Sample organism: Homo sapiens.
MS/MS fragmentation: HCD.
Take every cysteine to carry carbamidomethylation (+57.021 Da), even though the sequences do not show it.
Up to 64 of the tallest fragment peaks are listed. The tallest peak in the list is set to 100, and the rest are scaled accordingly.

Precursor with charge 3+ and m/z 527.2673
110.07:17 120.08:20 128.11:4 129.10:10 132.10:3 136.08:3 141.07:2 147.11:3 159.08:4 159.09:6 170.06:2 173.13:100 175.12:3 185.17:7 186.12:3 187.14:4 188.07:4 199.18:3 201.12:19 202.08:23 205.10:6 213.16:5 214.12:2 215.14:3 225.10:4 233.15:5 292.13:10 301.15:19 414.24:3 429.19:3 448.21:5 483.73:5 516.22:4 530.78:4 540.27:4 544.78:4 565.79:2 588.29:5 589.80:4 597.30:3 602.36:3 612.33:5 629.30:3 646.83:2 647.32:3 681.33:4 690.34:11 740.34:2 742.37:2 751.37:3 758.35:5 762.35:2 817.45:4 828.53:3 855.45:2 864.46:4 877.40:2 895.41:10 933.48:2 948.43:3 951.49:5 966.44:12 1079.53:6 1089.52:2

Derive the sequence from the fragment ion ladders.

The neutral mass is 1578.780 Da for the 3+ precursor at m/z 527.2673.

The y-ion series, read from the C-terminus, with a start of 19.018 (water plus a proton):
y1 205.10: +186.08 = W
y2 292.13: +87.03 = S
y3 429.19: +137.06 = H
y4 516.22: +87.03 = S
y5 629.30: +113.08 = L/I
y6 758.35: +129.05 = E
y7 895.41: +137.06 = H
y8 966.44: +71.03 = A
y9 1079.53: +113.09 = L/I
Gap between the last y ion and the whole peptide (MH+): 500.26 = residues not identified by this step

b ladder, starting at 1.007 for a proton, read from the N-terminus:
b2 201.12: +200.11 = a gap that may be L/I + S, or T + V (this step gives no order)
b? 951.49: +750.37 = residues not identified by this step

Joining the ladders at b 201.12 and y 1079.53: 300.14 = residues not identified by this step

What the steps support is {200.11}{300.14}LAHELSHSW; they leave the rest open. Leu and Ile weigh the same, so both are written L.

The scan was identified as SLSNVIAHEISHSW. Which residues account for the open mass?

- SL: calculated 200.116, observed 200.11
- SNV: calculated 300.143, observed 300.14
The peptide's calculated mass is 1578.779 Da.

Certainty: high, 99%
Assignments: 205.10 -> y1, 292.13 -> y2, 429.19 -> y3, 516.22 -> y4, 629.30 -> y5, 758.35 -> y6, 895.41 -> y7, 448.21 -> y7^2+, 966.44 -> y8, 483.73 -> y8^2+, 1079.53 -> y9, 540.27 -> y9^2+, 589.80 -> y10^2+, 646.83 -> y11^2+, 690.34 -> y12^2+, 201.12 -> b2, 951.49 -> b9, 740.34 -> y6-H2O, 877.40 -> y7-H2O, 948.43 -> y8-H2O, 681.33 -> y12-H2O^2+, 933.48 -> b9-H2O, 173.13 -> a2, 185.17 -> internal VI-CO, 186.12 -> internal NV-CO, 202.08 -> internal SN, 213.16 -> internal VI, 214.12 -> internal NV, 225.10 -> internal SH, 301.15 -> internal SNV, 414.24 -> internal LSNV, 110.07 -> imm. H, 159.09 -> imm. W, 647.32 -> y11^2+ iso1